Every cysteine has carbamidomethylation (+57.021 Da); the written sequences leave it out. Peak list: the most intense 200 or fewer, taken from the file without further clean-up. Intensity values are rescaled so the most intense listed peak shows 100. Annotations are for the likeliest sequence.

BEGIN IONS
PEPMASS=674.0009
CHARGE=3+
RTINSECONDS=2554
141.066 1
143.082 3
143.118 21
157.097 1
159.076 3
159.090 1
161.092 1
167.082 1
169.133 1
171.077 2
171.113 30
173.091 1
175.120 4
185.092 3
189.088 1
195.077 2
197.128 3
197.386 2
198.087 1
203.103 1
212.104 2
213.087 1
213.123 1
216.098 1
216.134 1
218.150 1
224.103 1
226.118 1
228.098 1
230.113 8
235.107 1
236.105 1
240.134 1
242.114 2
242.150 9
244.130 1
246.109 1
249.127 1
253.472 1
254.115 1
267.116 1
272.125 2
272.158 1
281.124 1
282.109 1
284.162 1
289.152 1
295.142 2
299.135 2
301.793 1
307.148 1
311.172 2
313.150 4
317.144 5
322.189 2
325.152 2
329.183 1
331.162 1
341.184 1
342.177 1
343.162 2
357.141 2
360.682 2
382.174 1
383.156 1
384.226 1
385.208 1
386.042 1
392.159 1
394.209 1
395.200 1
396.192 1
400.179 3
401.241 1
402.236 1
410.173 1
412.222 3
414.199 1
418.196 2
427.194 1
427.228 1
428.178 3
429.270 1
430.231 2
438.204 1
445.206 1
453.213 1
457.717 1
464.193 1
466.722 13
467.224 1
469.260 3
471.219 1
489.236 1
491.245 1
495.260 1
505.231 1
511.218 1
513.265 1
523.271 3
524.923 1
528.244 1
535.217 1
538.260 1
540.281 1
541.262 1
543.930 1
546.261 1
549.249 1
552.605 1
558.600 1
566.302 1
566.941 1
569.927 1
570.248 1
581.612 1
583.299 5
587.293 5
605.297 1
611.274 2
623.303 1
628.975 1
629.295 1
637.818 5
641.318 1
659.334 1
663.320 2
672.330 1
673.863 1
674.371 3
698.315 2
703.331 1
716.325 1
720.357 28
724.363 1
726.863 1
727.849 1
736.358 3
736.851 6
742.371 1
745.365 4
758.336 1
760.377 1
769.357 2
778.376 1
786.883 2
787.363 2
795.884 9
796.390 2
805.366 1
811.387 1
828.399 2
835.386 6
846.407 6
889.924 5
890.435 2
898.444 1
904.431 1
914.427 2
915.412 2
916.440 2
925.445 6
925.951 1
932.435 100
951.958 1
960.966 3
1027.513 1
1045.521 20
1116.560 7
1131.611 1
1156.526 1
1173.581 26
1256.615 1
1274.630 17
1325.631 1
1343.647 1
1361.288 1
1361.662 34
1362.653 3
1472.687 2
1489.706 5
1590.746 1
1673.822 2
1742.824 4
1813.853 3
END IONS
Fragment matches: y1 +R at 175.120 | y2 +F at 322.189 | y3 +F at 469.260 | y4 +N at 583.299 | y5 +H at 720.357 | y5 2+ at 360.682 | y6 +D at 835.386 | y6 2+ at 418.196 | y7 +P at 932.435 | y7 2+ at 466.722 | y8 +L at 1045.521 | y9 +A at 1116.560 | y10 +G at 1173.581 | y10 2+ at 587.293 | y11 +T at 1274.630 | y11 2+ at 637.818 | y12 +S at 1361.662 | y13 2+ +Q at 745.365 | y14 2+ +T at 795.884 | y15 2+ +T at 846.407 | y16 2+ +S at 889.924 | y17 2+ +A at 925.445 | y18 2+ +A at 960.966 | b2 +VA at 171.113 | b3 +A at 242.150 | b4 +S at 329.183 | b5 +T at 430.231 | b7 +TQ at 659.334 | b10 +STG at 904.431 | y5-NH3 at 703.331 | y7-H2O at 914.427 | y7-NH3 at 915.412 | y7-H2O 2+ at 457.717 | y8-H2O at 1027.513 | y11-H2O at 1256.615 | y12-H2O at 1343.647 | y12-H2O 2+ at 672.330 | y13-NH3 at 1472.687 | y13-H2O 2+ at 736.358 | y13-NH3 2+ at 736.851 | y14-H2O 2+ at 786.883 | y17-H2O 2+ at 916.440 | y18-H2O 2+ at 951.958 | b4-H2O at 311.172 | b5-H2O at 412.222 | b6-H2O at 513.265 | a2 at 143.118 | a5 at 402.236 | internal AS-H2O at 141.066 | internal AA at 143.082 | internal AS at 159.076 | internal ST-CO at 161.092 | internal ST-H2O at 171.077 | internal PD-CO at 185.092 | internal ST at 189.088 | internal QS-H2O at 198.087 | internal TT at 203.103 | internal TQ-H2O at 212.104 | internal PD at 213.087 | internal QS at 216.098 | internal STG-H2O at 228.098 | internal TQ at 230.113 | internal STG at 246.109 | internal FF at 295.142 | internal TQS-H2O at 299.135 | internal TTQ-H2O at 313.150 | internal TQS at 317.144 | internal TTQ at 331.162 | internal PDHN at 464.193 | y7 2+ isotope at 467.224 | y14 2+ isotope at 796.390 | y17 2+ isotope at 925.951 | y12 isotope at 1362.653
Peptide: VAASTTQSTGALPDHNFFR
Assignment confidence: 99%
Modifications: none
Share of listed intensity explained: 80%
Bonds covered: 18 of 18
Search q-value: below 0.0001
Source protein: Mitochondrial ribosomal protein (SMACR_02212, A0A8S8ZRM3)
Location: 106-124
Measured neutral mass: 2018.981 Da
Stretches of unproven order: none

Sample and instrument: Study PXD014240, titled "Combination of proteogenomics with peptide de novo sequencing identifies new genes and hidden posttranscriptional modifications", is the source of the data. The sample under study is from Sordaria macrospora. Sample details: strain: R19027 (wild type); genotype: wild type; genome: PRJNA391581; material: mycelium; time: 7 days; medium: BMM liquid medium; method: trypsin digestion, pH 8. The proteins underwent trypsin digestion.